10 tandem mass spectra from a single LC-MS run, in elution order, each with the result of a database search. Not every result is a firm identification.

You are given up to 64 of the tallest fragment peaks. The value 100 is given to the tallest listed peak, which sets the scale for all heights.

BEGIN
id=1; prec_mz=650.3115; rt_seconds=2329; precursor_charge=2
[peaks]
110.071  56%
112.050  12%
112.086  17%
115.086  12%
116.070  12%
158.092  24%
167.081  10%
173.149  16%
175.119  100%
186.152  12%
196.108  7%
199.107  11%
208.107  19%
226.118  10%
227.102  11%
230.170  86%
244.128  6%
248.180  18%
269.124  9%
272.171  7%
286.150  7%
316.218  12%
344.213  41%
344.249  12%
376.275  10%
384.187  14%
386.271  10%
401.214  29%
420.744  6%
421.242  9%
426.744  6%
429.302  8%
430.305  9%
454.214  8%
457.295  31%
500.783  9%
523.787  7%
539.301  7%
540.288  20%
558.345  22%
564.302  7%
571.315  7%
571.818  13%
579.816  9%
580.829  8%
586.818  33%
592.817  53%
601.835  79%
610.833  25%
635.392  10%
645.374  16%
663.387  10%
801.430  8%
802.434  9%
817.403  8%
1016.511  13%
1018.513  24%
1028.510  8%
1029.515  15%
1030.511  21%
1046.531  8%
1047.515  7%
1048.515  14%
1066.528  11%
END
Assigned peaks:
175.119 y1 +R
401.214 y3 +PE
344.213 b1 +[TMT6plex]-N
457.295 b2 +I
558.345 b3 +T
645.374 b4 +S
158.092 y1-NH3
286.150 y2-H2O
384.187 y3-NH3
801.430 b6-H3PO4
316.218 a1
429.302 a2
112.086 imm. R-NH3
230.170 tag ion
Shortlist:
1) [TMT6plex]-NITSSS[Phospho]PER, 0.75
2) [TMT6plex]-NITSS[Phospho]SPER, 0.20
The peaks do not settle the modification site.

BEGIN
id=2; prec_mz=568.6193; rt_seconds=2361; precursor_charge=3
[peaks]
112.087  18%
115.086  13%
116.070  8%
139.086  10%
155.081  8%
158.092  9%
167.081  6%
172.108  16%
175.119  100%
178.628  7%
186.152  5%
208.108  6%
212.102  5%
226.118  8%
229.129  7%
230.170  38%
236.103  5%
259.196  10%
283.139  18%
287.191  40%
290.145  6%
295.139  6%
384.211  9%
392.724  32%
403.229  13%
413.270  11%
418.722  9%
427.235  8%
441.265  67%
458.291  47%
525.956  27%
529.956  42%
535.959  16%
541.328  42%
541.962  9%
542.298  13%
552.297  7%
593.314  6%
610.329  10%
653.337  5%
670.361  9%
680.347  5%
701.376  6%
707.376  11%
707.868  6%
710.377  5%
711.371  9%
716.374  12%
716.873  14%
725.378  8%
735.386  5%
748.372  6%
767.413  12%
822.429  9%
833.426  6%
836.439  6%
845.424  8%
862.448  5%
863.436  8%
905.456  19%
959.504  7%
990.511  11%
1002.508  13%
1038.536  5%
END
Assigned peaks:
175.119 y1 +R
290.145 y2 +D
403.229 y3 +L
392.724 y6++ +PQR
287.191 b1 +[TMT6plex]-G
441.265 b3 +PG
158.092 y1-NH3
542.298 y4-NH3
670.361 y5-NH3
767.413 y6-NH3
384.211 y6-NH3++
427.235 y7-H3PO4++
552.297 b4-NH3
822.429 b7-H3PO4
716.374 b12-H3PO4++
259.196 a1
413.270 a3
535.959 parent-H3PO4+++
155.081 int(PG)
226.118 int(QP)
283.139 int(PGQ)
610.329 int(PQRLD)
112.087 imm. R-NH3
230.170 tag ion
716.873 b12-H3PO4++ isotope
Shortlist:
1) [TMT6plex]-GPGQPSS[Phospho]PQRLDR, 0.90
2) [TMT6plex]-GPGQPS[Phospho]SPQRLDR, 0.05
The peaks do not settle the modification site.
Matched intensity: 54%
Bonds covered: 6 of 12

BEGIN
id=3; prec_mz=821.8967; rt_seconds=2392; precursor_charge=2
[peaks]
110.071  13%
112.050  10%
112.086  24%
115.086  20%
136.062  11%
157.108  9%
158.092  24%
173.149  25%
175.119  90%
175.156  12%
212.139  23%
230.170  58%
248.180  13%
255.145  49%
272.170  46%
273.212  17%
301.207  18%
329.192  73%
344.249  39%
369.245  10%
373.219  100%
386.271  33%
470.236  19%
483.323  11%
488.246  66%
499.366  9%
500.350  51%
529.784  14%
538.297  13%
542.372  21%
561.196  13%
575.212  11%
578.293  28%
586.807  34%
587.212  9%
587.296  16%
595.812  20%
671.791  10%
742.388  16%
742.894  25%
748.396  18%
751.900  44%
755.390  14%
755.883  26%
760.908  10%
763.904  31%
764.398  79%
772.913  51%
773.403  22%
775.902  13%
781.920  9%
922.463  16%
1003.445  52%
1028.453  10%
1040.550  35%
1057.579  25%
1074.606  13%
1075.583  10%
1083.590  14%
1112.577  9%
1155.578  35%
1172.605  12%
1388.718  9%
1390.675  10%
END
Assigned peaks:
175.119 y1 +R
272.170 y2 +P
373.219 y3 +T
488.246 y4 +D
386.271 b1 +[TMT6plex]-R
542.372 b2 +R
157.108 y1-H2O
158.092 y1-NH3
255.145 y2-NH3
470.236 y4-H2O
1003.445 y9-H3PO4
1057.579 b7-H3PO4
1172.605 b8-H3PO4
586.807 b8-H3PO4++
772.913 parent-H3PO4++
112.086 imm. R-NH3
230.170 tag ion
Shortlist:
1) [TMT6plex]-RRS[Phospho]MSIDDTPR, 0.50
2) [TMT6plex]-RRSMS[Phospho]IDDTPR, 0.45
The peaks do not settle the modification site.

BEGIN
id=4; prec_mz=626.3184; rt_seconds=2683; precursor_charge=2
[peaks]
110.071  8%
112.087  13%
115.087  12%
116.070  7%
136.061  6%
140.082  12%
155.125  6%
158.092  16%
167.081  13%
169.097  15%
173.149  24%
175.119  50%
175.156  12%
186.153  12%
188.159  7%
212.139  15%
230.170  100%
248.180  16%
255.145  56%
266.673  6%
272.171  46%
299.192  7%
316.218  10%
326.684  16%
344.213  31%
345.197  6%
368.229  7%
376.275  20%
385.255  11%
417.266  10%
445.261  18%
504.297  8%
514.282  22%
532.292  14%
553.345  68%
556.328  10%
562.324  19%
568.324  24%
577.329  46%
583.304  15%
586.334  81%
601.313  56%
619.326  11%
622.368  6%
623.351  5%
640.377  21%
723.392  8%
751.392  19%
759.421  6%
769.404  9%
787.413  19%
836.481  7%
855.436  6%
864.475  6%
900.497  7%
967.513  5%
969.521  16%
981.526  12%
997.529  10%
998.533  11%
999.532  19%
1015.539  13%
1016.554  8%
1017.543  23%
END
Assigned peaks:
175.119 y1 +R
272.171 y2 +P
385.255 y3 +L
553.345 y5 +PA
344.213 b1 +[TMT6plex]-N
445.261 b2 +T
532.292 b3 +S
158.092 y1-NH3
255.145 y2-NH3
368.229 y3-NH3
622.368 y6-H3PO4
514.282 b3-H2O
601.313 b4-H3PO4
769.404 b6-H3PO4
316.218 a1
417.266 a2
504.297 a3
577.329 parent-H3PO4++
169.097 int(PA)
112.087 imm. R-NH3
230.170 tag ion
Shortlist:
1) [TMT6plex]-NTSS[Phospho]PALPR, 0.70
2) [TMT6plex]-NTS[Phospho]SPALPR, 0.30
The peaks do not settle the modification site.

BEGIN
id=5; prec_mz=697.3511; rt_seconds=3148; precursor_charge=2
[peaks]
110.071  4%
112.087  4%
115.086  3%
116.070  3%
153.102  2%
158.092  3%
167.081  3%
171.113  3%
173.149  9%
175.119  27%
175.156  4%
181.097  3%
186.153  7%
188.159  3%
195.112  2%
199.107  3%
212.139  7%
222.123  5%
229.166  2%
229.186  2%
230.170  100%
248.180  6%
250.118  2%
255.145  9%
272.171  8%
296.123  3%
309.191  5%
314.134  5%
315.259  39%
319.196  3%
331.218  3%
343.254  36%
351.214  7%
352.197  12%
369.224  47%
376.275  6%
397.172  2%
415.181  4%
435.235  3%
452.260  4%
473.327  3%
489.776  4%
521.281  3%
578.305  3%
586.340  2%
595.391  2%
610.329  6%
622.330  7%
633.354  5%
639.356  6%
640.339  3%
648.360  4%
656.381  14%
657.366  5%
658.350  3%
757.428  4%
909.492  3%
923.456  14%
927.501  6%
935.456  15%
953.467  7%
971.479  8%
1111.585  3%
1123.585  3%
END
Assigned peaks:
175.119 y1 +R
272.171 y2 +P
369.224 y3 +P
343.254 b1 +[TMT6plex]-I
656.381 b4 +PTD
757.428 b5 +T
158.092 y1-NH3
255.145 y2-NH3
351.214 y3-H2O
352.197 y3-NH3
452.260 y4-H3PO4
640.339 y6-H3PO4
953.467 y9-H3PO4
927.501 b7-H3PO4
315.259 a1
648.360 parent-H3PO4++
171.113 int(PT-CO)
181.097 int(PT-H2O)
195.112 int(PP)
199.107 int(PT)
296.123 int(PTD-H2O)
314.134 int(PTD)
415.181 int(PTDT)
112.087 imm. R-NH3
230.170 tag ion
Shortlist:
1) [TMT6plex]-IPTDTST[Phospho]PPR, 0.90
2) [TMT6plex]-IPTDTS[Phospho]TPPR, 0.05
The peaks do not settle the modification site.
Matched intensity: 67%
Bonds covered: 6 of 9

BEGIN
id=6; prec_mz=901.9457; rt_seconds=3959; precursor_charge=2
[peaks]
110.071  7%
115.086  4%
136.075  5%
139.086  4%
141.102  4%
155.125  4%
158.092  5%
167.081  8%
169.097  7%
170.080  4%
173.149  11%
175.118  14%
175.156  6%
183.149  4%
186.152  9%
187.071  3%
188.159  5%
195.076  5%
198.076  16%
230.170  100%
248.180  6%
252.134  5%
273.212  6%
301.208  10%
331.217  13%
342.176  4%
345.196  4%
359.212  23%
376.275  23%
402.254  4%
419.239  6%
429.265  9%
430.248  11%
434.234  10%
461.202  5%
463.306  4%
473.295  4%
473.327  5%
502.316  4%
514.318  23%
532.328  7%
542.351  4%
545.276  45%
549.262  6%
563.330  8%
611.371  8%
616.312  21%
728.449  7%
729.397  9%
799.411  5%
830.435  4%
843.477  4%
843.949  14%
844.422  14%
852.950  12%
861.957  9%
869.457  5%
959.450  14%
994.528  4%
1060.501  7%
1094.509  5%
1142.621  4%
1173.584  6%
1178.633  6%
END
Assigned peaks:
376.275 y1 +K[TMT6plex]
463.306 y2 +S
359.212 b1 +[TMT6plex]-E
430.248 b2 +A
545.276 b3 +D
616.312 b4 +A
729.397 b5 +I
844.422 b6 +D
959.450 b7 +D
1060.501 b8 +T
1173.584 b9 +L
532.328 y3-H3PO4
331.217 a1
402.254 a2
852.950 parent-H3PO4++
230.170 tag ion
Shortlist:
1) [TMT6plex]-EADAIDDTLS[Phospho]SK[TMT6plex], 0.95
Matched intensity: 50%
Bonds covered: 11 of 11

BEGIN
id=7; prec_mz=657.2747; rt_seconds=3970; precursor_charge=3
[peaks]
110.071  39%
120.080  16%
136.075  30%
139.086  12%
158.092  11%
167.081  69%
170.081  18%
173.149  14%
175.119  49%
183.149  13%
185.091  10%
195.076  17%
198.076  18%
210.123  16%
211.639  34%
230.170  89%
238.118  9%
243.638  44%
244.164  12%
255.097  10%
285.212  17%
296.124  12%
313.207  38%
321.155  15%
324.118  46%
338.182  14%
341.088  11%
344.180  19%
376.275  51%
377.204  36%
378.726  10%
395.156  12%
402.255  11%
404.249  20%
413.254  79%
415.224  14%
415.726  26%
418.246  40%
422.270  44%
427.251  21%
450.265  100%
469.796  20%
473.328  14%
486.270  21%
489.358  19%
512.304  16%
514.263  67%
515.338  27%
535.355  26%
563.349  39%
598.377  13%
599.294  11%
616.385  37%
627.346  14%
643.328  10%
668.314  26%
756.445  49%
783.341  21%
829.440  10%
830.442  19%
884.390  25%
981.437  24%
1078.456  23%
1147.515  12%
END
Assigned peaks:
175.119 y1 +R
338.182 y2 +Y
599.294 y4 +NF
377.204 b1 +[TMT6plex]-M[Oxidation]
514.263 b2 +H
627.346 b3 +L
158.092 y1-NH3
321.155 y2-NH3
668.314 y5-H3PO4
783.341 y6-H3PO4
884.390 y7-H3PO4
981.437 y8-H3PO4
450.265 b2-CH4SO
563.349 b3-CH4SO
486.270 a2
110.071 imm. H
120.080 imm. F
136.075 imm. Y
230.170 tag ion
Shortlist:
1) [TMT6plex]-M[Oxidation]HLPS[Phospho]PTDS[Phospho]NFYR, 0.98
Matched intensity: 38%
Bonds covered: 6 of 12

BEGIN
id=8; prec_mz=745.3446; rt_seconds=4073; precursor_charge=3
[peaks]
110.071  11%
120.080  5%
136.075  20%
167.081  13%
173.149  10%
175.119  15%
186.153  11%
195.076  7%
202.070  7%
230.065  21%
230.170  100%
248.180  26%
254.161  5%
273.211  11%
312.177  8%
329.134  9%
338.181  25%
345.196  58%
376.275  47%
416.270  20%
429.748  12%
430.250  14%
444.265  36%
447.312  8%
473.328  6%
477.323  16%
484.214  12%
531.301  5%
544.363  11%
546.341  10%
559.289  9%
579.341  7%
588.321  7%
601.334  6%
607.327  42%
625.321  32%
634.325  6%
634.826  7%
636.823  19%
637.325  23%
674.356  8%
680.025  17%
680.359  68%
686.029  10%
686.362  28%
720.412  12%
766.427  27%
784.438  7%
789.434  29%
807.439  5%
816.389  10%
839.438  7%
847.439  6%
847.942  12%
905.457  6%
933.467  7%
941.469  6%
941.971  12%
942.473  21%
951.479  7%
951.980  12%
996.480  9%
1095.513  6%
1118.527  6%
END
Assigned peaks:
376.275 y1 +K[TMT6plex]
477.323 y2 +T
345.196 b1 +[TMT6plex]-D
444.265 b2 +V
607.327 b3 +Y
720.412 b4 +L
546.341 y3-H3PO4
766.427 y5-H3PO4
996.480 y7-H3PO4
625.321 y9-H3PO4++
789.434 b5-H3PO4
636.823 b9-H3PO4++
416.270 a2
484.214 int(PRDD)
136.075 imm. Y
230.170 tag ion
637.325 b9-H3PO4++ isotope
Shortlist:
1) [TMT6plex]-DVYLS[Phospho]PRDDGYS[Phospho]TK[TMT6plex], 0.98
Matched intensity: 48%
Bonds covered: 6 of 13

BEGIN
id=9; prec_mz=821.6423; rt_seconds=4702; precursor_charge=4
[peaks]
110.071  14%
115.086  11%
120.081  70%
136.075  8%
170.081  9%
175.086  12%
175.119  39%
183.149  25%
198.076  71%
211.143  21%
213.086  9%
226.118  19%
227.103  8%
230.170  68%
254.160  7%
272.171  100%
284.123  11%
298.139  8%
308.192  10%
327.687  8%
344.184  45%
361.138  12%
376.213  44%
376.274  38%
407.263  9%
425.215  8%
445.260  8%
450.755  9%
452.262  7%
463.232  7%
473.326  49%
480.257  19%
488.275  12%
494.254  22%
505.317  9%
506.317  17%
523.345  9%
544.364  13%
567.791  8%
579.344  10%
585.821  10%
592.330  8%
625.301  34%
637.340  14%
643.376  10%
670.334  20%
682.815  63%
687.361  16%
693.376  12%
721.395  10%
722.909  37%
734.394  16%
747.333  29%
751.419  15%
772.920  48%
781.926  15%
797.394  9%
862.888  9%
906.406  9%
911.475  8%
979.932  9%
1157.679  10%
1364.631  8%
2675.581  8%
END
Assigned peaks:
175.119 y1 +R
272.171 y2 +P
327.687 y5++ +PRE
751.419 y6 +P
376.213 y6++
687.361 b4
344.184 b4++
494.254 b7++ +VSN
567.791 b8++ +F
625.301 b9++ +D
1364.631 b10 +D
682.815 b10++
747.333 b11++ +E
254.160 y2-H2O
637.340 y5-NH3
734.394 y6-NH3
1157.679 y10-H3PO4
579.344 y10-H3PO4++
911.475 y16-H3PO4++
670.334 b4-NH3
862.888 b13-NH3++
906.406 b14-NH3++
183.149 int(PI-CO)
211.143 int(PI)
227.103 int(EP)
298.139 int(EAP)
480.257 int(PPRE)
120.081 imm. F
230.170 tag ion
Shortlist:
1) [TMT6plex]-GREDVSNFDDEFTSEAPILT[Phospho]PPREPR, 0.90
Matched intensity: 58%
Bonds covered: 10 of 25

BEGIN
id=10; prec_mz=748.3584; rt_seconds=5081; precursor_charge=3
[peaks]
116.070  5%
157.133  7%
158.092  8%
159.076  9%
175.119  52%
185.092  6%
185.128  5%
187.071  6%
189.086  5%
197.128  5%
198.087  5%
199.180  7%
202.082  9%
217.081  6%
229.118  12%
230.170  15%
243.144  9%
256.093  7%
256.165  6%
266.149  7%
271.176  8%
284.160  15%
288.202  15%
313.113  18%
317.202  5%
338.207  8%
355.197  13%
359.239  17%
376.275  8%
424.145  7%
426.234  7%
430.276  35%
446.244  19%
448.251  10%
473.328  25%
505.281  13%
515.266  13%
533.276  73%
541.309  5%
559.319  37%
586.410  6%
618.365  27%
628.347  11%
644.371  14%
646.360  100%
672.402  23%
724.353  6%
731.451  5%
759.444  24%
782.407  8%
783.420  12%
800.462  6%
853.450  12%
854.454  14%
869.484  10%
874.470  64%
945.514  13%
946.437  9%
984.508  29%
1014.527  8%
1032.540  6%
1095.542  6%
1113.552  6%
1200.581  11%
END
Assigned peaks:
175.119 y1 +R
288.202 y2 +I
359.239 y3 +A
430.276 y4 +A
559.319 y5 +E
672.402 y6 +L
800.462 y7 +Q
317.202 b1 +[TMT6plex]-S
446.244 b2 +E
533.276 b3 +S
646.360 b4 +L
759.444 b5 +I
874.470 b6 +D
945.514 b7 +A
1032.540 b8 +S
158.092 y1-NH3
271.176 y2-NH3
541.309 y5-H2O
869.484 y8-H3PO4
984.508 y9-H3PO4
1113.552 y10-H3PO4
1200.581 y11-H3PO4
515.266 b3-H2O
628.347 b4-H2O
1014.527 b8-H2O
505.281 a3
618.365 a4
731.451 a5
157.133 int(AI-CO)
159.076 int(AS)
185.128 int(AI)
187.071 int(DA)
189.086 int(ES-CO)
217.081 int(ES)
229.118 int(ID)
256.165 int(AAI)
230.170 tag ion
Shortlist:
1) [TMT6plex]-SESLIDASEDS[Phospho]QLEAAIR, 0.99
Matched intensity: 73%
Bonds covered: 15 of 17

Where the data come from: The material is from Homo sapiens. The sample: strain: HuCCT1; material: biliary tract cancer cells; extract: IMAC phosphopeptide enrichment. Digestion was done with trypsin. The experiment used Q Exactive as its mass spectrometer.